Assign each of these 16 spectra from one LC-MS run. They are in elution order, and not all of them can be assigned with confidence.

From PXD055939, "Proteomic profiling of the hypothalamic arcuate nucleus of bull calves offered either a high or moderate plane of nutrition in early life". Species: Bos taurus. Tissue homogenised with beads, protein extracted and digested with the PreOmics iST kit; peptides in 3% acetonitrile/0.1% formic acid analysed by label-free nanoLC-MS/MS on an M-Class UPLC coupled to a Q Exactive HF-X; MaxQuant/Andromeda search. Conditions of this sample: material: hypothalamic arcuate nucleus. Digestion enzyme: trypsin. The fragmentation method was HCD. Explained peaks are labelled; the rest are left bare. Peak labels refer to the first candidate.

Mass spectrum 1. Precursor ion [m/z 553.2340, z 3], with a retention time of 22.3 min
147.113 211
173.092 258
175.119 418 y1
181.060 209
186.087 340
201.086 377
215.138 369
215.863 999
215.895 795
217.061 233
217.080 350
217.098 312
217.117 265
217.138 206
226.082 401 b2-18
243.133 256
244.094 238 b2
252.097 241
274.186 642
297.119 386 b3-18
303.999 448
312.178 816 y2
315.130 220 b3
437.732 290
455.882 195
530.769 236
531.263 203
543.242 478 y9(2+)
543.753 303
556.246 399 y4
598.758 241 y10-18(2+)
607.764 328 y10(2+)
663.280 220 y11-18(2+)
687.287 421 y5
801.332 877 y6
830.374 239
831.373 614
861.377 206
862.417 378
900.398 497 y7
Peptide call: ENAEEGQVNMEN[Deamidated]HR (confidence 98%)

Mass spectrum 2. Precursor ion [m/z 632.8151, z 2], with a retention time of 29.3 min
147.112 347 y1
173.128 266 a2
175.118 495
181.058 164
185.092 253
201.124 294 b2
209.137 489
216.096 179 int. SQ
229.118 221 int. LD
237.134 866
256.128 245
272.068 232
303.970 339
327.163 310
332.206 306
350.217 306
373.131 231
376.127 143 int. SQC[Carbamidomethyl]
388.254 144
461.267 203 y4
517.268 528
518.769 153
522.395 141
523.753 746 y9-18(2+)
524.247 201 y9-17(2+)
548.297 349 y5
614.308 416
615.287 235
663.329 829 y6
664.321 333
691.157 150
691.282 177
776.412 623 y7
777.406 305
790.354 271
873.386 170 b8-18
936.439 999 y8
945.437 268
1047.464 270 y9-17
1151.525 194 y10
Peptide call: LSQC[Carbamidomethyl]LDSSQVK (confidence 99%)

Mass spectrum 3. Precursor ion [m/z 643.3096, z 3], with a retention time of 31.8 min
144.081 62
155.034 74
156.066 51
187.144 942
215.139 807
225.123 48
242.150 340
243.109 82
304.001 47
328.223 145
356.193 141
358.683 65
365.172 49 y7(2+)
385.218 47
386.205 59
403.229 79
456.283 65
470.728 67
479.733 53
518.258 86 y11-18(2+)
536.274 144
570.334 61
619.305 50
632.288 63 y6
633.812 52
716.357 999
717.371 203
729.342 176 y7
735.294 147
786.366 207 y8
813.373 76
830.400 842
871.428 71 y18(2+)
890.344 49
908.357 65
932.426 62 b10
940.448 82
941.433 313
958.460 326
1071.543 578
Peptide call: GEP[Oxidation]GPHGVQGPIGPP[Oxidation]GEEGK (confidence 35%)

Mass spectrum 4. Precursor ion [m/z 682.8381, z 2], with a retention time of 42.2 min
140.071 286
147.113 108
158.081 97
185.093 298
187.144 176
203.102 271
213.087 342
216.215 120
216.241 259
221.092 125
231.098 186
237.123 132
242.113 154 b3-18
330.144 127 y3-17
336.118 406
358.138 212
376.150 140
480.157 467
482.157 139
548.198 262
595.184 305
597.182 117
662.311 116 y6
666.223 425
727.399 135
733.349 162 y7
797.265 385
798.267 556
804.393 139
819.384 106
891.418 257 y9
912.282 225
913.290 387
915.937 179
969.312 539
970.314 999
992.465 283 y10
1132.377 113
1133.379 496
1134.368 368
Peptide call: TASLTSAASIDGN[Deamidated]R (confidence 75%)

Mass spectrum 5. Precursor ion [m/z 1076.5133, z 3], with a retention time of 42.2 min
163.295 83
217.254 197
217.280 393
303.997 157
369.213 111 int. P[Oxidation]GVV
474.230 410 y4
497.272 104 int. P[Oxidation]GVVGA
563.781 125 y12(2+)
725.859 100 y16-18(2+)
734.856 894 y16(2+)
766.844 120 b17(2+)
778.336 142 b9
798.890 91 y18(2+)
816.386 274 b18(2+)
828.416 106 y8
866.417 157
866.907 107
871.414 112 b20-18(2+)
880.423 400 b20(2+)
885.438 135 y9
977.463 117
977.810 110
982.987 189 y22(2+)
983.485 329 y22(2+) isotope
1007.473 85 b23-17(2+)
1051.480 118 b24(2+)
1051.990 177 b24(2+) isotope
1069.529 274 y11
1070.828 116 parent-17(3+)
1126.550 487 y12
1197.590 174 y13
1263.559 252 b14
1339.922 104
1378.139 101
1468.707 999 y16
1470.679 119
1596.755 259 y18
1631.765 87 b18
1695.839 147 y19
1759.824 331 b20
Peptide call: GPSGPP[Oxidation]GPDGNKGEP[Oxidation]GVVGAP[Oxidation]GTAGPSGPSGLP[Oxidation]GER (confidence 35%)

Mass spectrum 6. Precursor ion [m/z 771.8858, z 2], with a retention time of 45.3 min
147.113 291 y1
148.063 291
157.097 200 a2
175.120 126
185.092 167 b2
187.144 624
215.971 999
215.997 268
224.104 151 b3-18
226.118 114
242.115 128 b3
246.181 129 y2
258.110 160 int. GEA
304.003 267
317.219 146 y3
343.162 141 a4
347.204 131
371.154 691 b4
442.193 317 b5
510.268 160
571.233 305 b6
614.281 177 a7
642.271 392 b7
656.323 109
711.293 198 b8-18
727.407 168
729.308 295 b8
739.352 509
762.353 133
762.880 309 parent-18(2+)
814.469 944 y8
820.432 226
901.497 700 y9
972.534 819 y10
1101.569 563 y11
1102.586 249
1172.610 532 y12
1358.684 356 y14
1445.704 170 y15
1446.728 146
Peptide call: PSGEAEASPLSEAAVK (confidence 99%)

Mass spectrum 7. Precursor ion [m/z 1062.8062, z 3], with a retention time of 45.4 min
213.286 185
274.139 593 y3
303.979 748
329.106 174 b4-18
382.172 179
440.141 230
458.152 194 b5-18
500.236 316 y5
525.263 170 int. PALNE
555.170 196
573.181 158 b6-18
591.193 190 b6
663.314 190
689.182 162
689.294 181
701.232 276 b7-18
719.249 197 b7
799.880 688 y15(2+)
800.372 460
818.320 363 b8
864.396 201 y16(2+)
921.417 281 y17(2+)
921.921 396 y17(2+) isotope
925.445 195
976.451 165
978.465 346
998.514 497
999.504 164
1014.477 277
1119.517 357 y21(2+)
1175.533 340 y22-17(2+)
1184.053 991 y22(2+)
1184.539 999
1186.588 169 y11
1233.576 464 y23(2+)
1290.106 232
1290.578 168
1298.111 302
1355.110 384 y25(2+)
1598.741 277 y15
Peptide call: DGSSEDQVEDPALNEPGEEPQRPAHPEPGT isolated at M+2 (confidence 90%)

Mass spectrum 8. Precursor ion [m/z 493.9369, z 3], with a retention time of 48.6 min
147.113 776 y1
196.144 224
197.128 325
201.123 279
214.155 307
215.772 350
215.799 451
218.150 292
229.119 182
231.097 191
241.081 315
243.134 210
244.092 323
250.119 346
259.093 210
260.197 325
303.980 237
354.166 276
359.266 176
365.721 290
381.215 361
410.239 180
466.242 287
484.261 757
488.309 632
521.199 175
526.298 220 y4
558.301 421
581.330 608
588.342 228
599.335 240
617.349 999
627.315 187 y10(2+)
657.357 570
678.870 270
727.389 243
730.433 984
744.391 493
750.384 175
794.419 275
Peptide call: ILHGEQYLELHK (confidence 45%)

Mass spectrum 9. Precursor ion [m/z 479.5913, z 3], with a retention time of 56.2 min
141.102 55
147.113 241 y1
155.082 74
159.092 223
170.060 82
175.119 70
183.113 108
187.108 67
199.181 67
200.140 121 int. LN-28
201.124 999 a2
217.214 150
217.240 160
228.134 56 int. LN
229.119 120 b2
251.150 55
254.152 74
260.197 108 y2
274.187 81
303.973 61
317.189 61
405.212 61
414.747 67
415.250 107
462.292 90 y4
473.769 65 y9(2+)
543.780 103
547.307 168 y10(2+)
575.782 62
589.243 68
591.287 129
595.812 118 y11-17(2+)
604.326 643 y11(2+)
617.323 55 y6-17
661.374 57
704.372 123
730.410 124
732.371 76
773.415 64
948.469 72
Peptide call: DLNFVRGGDTTLK isolated at M+1 (confidence 99%)

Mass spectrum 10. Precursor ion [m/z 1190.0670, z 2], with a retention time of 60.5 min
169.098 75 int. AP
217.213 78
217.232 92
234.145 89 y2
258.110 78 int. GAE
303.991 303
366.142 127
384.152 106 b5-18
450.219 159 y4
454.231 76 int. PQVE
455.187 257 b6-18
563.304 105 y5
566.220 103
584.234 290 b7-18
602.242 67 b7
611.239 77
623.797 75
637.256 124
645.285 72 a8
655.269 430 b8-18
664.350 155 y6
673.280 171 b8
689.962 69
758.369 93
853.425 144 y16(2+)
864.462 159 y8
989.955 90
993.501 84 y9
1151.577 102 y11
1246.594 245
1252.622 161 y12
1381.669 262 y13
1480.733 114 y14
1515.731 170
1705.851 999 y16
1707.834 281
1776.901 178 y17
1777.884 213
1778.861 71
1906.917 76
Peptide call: EGGTGAEAPQVETSAESLTLSESK isolated at M+1 (confidence 99%)

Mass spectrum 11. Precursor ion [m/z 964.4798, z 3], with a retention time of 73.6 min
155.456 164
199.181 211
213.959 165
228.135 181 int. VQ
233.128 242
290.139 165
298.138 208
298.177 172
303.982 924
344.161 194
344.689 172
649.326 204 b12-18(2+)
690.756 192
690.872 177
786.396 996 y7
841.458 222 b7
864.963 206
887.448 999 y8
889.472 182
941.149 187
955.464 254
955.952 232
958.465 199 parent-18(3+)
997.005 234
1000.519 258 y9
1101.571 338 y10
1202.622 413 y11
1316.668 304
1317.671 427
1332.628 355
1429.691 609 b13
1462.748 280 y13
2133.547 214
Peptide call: IVQTYHVNMAGTNPYTTITPQEIN[Deamidated]GK (confidence 80%); else IVQTYHVNMAGTNPYTTITPQ[Deamidated]EINGK (confidence 10%)
The peaks do not settle the modification site.

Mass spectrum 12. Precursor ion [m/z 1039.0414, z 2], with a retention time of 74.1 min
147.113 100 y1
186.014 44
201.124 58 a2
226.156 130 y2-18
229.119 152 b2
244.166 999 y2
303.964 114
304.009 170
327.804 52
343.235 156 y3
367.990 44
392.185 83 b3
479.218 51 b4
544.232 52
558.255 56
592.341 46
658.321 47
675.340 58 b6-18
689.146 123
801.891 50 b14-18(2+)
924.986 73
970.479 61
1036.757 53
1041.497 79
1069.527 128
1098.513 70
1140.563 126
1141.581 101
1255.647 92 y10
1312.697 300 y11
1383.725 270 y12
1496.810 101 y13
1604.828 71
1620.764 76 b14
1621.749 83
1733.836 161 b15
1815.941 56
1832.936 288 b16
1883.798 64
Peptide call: VEYSTLAGEQYHELLVPK isolated at M+1 (confidence 99%)

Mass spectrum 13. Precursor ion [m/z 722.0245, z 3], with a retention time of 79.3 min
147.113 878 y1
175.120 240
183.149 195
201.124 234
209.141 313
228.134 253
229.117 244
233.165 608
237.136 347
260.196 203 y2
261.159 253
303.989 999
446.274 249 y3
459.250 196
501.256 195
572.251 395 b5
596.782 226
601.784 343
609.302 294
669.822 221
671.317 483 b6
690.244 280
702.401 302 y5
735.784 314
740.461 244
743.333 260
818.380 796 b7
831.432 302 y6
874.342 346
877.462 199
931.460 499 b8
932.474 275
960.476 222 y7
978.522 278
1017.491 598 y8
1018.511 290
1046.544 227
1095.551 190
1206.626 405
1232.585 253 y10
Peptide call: M[Oxidation]SSHLVFINTGEEQQWIK isolated at M+1 (confidence 99%)

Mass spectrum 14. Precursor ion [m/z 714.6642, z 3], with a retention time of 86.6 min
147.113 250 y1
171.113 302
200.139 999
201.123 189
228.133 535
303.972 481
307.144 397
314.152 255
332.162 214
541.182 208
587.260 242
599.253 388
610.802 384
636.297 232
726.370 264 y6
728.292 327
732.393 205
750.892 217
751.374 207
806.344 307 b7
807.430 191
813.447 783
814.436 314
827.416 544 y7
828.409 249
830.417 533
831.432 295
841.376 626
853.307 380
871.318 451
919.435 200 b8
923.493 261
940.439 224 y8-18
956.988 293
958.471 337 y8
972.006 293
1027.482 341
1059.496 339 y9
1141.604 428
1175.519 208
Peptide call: QM[Oxidation]DSVTQLYTMTSSLEYK isolated at M+1 (confidence 85%)

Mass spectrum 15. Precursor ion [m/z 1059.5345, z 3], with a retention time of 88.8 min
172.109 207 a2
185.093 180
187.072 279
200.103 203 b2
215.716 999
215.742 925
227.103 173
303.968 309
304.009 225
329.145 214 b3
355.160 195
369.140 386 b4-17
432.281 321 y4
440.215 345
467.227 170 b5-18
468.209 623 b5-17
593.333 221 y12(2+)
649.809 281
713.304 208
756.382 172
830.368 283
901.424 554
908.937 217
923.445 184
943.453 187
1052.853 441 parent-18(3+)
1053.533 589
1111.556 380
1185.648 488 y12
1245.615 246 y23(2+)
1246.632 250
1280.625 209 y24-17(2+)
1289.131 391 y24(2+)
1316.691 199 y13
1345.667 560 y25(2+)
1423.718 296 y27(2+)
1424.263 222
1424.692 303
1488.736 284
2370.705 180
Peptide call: QAEGVLSSQEYVLSHTEMPGTLQAADATIK isolated at M+2 (confidence 90%)

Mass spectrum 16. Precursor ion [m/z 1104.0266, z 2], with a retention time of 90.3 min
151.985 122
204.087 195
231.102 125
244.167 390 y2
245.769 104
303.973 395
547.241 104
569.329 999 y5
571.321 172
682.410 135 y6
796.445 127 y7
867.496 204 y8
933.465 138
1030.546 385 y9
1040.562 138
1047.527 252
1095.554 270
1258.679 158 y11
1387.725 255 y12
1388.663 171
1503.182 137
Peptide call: EETSGESVEDIYANIPDLPK isolated at M+1 (confidence 90%)